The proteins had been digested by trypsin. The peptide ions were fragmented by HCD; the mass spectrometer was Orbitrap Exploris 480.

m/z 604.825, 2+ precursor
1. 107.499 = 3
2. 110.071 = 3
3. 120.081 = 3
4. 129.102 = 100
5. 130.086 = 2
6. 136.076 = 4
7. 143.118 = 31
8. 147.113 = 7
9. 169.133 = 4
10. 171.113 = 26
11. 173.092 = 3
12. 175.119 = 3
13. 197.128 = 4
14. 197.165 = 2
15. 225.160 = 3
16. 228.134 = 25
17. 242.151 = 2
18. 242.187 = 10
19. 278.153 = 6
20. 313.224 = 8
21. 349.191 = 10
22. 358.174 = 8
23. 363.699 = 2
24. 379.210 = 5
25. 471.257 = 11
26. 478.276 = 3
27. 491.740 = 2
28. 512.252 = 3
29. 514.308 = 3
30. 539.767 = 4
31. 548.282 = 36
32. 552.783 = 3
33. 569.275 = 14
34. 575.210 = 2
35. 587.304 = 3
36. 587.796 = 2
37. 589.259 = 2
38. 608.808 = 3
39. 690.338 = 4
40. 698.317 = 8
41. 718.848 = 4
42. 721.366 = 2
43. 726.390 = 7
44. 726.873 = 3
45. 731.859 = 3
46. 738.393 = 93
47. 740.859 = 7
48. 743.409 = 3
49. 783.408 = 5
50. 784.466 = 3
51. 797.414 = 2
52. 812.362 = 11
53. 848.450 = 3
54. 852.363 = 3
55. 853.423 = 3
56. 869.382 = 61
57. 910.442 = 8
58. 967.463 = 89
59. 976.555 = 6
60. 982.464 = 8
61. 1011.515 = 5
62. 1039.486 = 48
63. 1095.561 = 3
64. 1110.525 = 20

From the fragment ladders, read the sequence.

Precursor record: m/z 604.825 | charge 2+ | neutral mass 1207.635 Da.

y series, read from the C-terminus, beginning at water plus a proton (19.018):
y1 175.119: +156.101 = R
y3 379.210: +204.091 = a mass that would fit F + G
y4 478.276: +99.066 = V
y6 738.393: +260.117 = a mass that would fit L/I + M(+15.99), or P + Y
y7 853.423: +115.030 = D
y8 910.442: +57.019 = G
y9 967.463: +57.021 = G
y10 1095.561: +128.098 = K
MH+ minus the last y ion: 113.08 = L/I

b series, N-terminal end first, starting from the mass of a proton (1.007):
b2 242.187: +241.180 = a mass that would fit K + L/I
b(n) 471.257: +229.070 = a mass that would fit D + N

Reading, N- to C-terminus: LKGGD<260.117>V<204.091>R (unresolved stretches are given as masses). Any L could be I.

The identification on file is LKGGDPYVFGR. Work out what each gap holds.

The gap of 260.117 is PY, calculated 260.116.
The gap of 204.091 is FG, calculated 204.090.
Total: 1207.635 Da calculated, 1207.635 Da from the precursor.

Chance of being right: 99%
Annotated peaks: 120.081 is immonium F; 136.076 is immonium Y; 175.119 is y(1); 225.160 is b(2)-NH3; 242.187 is b(2); 358.174 is int KGGD; 379.210 is y(3); 471.257 is b(5); 478.276 is y(4); 539.767 is y(10)-NH3 2+; 548.282 is y(10) 2+; 721.366 is y(6)-NH3; 738.393 is y(6); 853.423 is y(7); 910.442 is y(8); 967.463 is y(9); 1095.561 is y(10)
Looks chimeric with: VAGLGNEGYAMK [z=2] - 147.113 is y(1); 171.113 is b(2); 228.134 is b(3); 278.153 is y(2); 349.191 is y(3); 512.252 is y(4); 569.275 is y(5); 698.317 is y(6); 812.362 is y(7); 869.382 is y(8); 982.464 is y(9); 1039.486 is y(10); 1110.525 is y(11)